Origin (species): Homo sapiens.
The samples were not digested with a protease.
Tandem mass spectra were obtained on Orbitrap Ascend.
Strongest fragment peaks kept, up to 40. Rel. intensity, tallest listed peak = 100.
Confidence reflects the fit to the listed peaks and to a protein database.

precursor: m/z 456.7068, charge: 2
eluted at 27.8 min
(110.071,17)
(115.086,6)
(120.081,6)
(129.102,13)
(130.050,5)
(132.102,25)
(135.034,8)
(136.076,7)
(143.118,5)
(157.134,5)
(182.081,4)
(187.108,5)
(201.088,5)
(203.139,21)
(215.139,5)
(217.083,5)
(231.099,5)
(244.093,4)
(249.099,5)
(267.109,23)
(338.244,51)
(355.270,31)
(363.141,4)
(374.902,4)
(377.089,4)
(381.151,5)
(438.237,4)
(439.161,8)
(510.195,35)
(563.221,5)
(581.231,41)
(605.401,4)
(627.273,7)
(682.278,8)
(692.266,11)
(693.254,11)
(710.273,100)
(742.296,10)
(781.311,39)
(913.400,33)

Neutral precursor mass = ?
It is 911.399 Da, since (m/z − 1.00728) × 2 gives that value.

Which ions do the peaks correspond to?
y1 = 132.102; y2 = 203.139; b2 = 267.109; b3 = 381.151; b4 = 510.195; b5 = 581.231; b6 = 710.273; b7 = 781.311; b2-H2O = 249.099; b3-H2O = 363.141; b5-H2O = 563.221; b6-H2O = 692.266; b6-NH3 = 693.254; a6 = 682.278; int. EA = 201.088; int. EN = 244.093; imm H = 110.071

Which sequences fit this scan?
HENEAEAL, probability 99%

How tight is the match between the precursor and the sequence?
The calculated m/z equals 456.7065; accordingly, the error equals +0.6 ppm.

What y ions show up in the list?
y1 and y2.

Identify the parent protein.
Unconventional myosin-Va (MYO5A, Q9Y4I1), residues 1360 to 1367.